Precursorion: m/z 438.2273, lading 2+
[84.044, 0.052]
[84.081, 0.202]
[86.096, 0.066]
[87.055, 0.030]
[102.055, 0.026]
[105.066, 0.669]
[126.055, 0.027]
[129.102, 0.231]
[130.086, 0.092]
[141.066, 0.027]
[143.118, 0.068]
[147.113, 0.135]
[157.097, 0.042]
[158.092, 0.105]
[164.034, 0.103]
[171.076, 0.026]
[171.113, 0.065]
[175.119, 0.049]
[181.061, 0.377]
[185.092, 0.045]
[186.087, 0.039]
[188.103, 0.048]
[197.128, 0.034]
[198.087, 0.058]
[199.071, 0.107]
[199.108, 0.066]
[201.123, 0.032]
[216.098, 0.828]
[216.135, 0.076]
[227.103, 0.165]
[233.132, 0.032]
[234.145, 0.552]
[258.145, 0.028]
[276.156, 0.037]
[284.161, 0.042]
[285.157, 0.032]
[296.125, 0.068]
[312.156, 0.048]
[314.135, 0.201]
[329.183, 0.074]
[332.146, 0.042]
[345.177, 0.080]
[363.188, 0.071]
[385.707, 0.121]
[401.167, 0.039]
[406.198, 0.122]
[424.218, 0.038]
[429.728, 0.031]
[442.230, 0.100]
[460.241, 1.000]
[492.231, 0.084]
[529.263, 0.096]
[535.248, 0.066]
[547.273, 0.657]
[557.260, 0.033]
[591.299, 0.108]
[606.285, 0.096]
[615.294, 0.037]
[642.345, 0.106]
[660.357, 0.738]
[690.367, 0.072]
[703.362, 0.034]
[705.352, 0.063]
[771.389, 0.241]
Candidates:
  SQLSPESK 99%
Formula: C36H62N10O15
Theoretical neutral mass: 874.4396 Da
Share of listed intensity explained: 71%
Bonds covered: 6 of 7
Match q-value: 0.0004
Organism: Pisum sativum
Observed mass: 874.440 Da
Fragment assignments: y4 460.241, b2 216.098, y6 660.357, y5 547.273, y2 234.145, y7-NH3 771.389, y1-H2O 129.102, imm. K-NH3 84.081, SPE internal 314.135, PE internal 227.103, y1 147.113, y7-H2O++ 385.707, b2-NH3 199.071, y6-H2O 642.345, y4-H2O 442.230, y5-H2O 529.263, y1-NH3 130.086, y3-H2O 345.177, y2-H2O 216.135, b3 329.183, y3 363.188, SPE-H2O internal 296.125, PE-CO internal 199.108, imm. L/I 86.096, b2-H2O 198.087, imm. E-H2O 84.044, a2 188.103, b3-NH3 312.156, SP internal 185.092, SP-CO internal 157.097, SPES internal 401.167, LS internal 201.123, imm. E 102.055
Probably mixed in: NAVVSEEK, 2+, precursor 438.23. Ions: b2 186.087, y2 276.156, b3 285.157, y4 492.231, y5 591.299, y6 690.367

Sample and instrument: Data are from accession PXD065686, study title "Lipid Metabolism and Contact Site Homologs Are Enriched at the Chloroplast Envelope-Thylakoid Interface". Species sampled: Lathyrus oleraceus. Sample details: material: chloroplast membrane fraction; extract: sucrose gradient membrane fraction, in-gel tryptic digest. Proteins were proteolysed with trypsin. Tandem mass spectra were obtained on Orbitrap Eclipse.